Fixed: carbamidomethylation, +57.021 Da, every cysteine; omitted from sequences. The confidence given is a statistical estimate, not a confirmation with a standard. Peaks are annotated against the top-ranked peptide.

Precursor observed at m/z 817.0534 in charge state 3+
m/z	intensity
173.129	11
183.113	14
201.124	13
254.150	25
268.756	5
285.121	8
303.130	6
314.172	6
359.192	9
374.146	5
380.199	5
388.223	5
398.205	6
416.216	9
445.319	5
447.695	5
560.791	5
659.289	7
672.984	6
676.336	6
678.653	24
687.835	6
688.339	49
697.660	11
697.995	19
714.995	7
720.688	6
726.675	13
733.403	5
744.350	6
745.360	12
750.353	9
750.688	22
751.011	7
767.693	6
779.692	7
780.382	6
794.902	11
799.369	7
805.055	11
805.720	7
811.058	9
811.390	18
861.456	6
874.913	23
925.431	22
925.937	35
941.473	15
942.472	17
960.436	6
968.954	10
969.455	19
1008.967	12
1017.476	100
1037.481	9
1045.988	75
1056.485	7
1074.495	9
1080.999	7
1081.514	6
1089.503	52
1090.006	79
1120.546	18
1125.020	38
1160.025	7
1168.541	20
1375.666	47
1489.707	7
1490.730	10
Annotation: 445.319 (y4), 733.403 (y7 +CGA), 861.456 (y8 +Q), 1120.546 (y11 +GSN[Deamidated]), 1375.666 (y14 +PGT), 688.339 (y14++), 1489.707 (y15 +N), 745.360 (y15++), 794.902 (y16++ +V), 874.913 (y17++ +C), 925.431 (y18++ +T), 968.954 (y19++ +S), 1017.476 (y20++ +P), 1045.988 (y21++ +G), 1089.503 (y22++ +S), 726.675 (y22+++), 1125.020 (y23++ +A), 750.353 (y23+++), 1168.541 (y24++ +S), 201.124 (b2 +LS), 359.192 (b4 +AS), 416.216 (b5 +G), 960.436 (b10), 1074.495 (b11 +N), 1008.967 (y20-NH3++), 1037.481 (y21-NH3++), 1080.999 (y22-NH3++), 1160.025 (y24-NH3++), 183.113 (b2-H2O), 254.150 (b3-H2O), 398.205 (b5-H2O), 1056.485 (b11-H2O), 173.129 (a2), 388.223 (a5), 811.058 (parent-H2O+++), 811.390 (parent-NH3+++), 303.130 (int(SASG)), 750.688 (y23+++ isotope), 925.937 (y18++ isotope), 969.455 (y19++ isotope), 1090.006 (y22++ isotope)
Sequences that fit:
* LSASGPSTCVNPGTGSN[Deamidated]QCGAGIKK	0.75
* LSASGPSTCVNPGTGSNQ[Deamidated]CGAGIKK	0.20
The peaks do not settle the modification site.
Protein: Bacterial extracellular solute-binding protein (FEAC_15970, A0A0D8FTR0)

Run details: In terms of species, the sample is from Ferrimicrobium acidiphilum DSM 19497. Experimental condition: strain: DSM 19497; material: cells. Cleavage enzyme: trypsin. Setup: Orbitrap Fusion, HCD.